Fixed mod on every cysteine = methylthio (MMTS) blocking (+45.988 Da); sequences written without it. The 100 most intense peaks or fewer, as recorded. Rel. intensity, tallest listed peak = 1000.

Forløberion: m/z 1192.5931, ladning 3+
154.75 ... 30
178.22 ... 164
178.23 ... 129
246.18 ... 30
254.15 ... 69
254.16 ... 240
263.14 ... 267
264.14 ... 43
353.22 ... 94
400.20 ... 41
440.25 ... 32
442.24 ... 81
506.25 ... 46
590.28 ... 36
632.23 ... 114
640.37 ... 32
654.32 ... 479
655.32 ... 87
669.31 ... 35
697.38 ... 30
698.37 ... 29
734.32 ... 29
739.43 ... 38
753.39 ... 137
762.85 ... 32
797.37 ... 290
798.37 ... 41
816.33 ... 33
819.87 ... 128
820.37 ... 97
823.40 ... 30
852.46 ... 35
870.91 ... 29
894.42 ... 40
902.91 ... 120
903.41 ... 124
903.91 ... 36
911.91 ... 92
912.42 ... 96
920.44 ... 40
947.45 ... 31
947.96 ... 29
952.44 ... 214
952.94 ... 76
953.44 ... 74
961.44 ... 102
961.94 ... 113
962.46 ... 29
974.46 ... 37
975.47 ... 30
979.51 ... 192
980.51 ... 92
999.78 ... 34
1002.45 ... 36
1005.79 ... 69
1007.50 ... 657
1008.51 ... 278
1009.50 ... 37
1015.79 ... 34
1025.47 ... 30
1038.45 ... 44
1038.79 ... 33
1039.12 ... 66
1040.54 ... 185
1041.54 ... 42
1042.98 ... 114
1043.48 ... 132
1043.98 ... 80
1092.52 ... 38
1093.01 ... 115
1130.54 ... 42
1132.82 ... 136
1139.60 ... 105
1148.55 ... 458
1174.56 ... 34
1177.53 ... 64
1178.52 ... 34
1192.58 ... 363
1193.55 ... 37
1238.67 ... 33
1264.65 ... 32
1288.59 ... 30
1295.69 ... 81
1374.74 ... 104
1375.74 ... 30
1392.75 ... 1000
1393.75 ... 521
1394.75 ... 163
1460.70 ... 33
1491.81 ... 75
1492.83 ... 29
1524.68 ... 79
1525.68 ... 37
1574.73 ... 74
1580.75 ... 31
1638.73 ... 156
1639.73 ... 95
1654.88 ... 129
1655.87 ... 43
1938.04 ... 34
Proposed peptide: RPHDYQPLPGM[Oxidation]SENPSVYVPGVVSTVVPDSAHK
Confidence: 99%
Next best: n/a
Modifications: oxidation on M11; Molecular formula: C158H243N43O50S; Monoisotopic mass: 3574.7515 Da; Precursor mass error: +1.7 ppm; Intensity explained: 79%; Backbone bonds with an ion: 20 of 32; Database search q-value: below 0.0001; Precursor neutral mass: 3574.757 Da
Peak identities:
- y4, 442.24
- y6, 654.32
- y7, 753.39
- y8, 852.46
- y10, 1040.54
- y11, 1139.60
- y12, 1238.67
- y13, 1295.69
- y14, 1392.75
- y15, 1491.81
- y16, 1654.88
- y19, 1938.04
- b2, 254.16
- b4, 506.25
- b5, 669.31
- b6, 797.37
- b7, 894.42
- b8, 1007.50
- b13, 1524.68
- b13 2+, 762.85
- b14, 1638.73
- b14 2+, 819.87
- b16 2+, 911.91
- b17 2+, 961.44
- b18 2+, 1042.98
- b19 2+, 1092.52
- y14-H2O, 1374.74
- b13-CH4SO, 1460.70
- b14-CH4SO, 1574.73
- b16-H2O 2+, 902.91
- b17-H2O 2+, 952.44
- a8, 979.51
- precursor 3+, 1192.58
- VPG internal, 254.15
- VY internal, 263.14
- VPGV internal, 353.22
- PGVVS internal, 440.25
- PGM[Oxidation]SEN internal, 632.23
- VY internal M+1, 264.14
- y6 M+1, 655.32
- b6 M+1, 798.37
- b14 2+ M+1, 820.37
- b16-H2O 2+ M+1, 903.41
- b16-H2O 2+ M+2, 903.91
- b16 2+ M+1, 912.42
- b17-H2O 2+ M+1, 952.94
- b17-H2O 2+ M+2, 953.44
- b17 2+ M+1, 961.94
- a8 M+1, 980.51
- b8 M+1, 1008.51
- y10 M+1, 1041.54
- b18 2+ M+1, 1043.48
- b18 2+ M+2, 1043.98
- y14-H2O M+1, 1375.74
- y14 M+1, 1393.75
- y14 M+2, 1394.75
- y15 M+1, 1492.83
- b13 M+1, 1525.68
- b14 M+1, 1639.73
- y16 M+1, 1655.87

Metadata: The sample derives from Mus musculus. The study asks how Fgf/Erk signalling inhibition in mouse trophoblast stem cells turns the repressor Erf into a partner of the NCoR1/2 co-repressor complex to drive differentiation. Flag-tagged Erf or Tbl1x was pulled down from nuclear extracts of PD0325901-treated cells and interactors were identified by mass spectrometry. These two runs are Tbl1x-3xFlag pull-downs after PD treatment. Conditions of this sample: strain: TSGFP trophoblast stem cell line; material: trophoblast stem cells; genotype: Tbl1x-3xFlag overexpression; treatment: PD0325901; dose: 3 µM; extract: anti-FLAG co-immunoprecipitation of nuclear extract, on-bead digest; method: Orbitrap Fusion Lumos. Proteolytic enzyme: trypsin. Peptide fragmentation: HCD.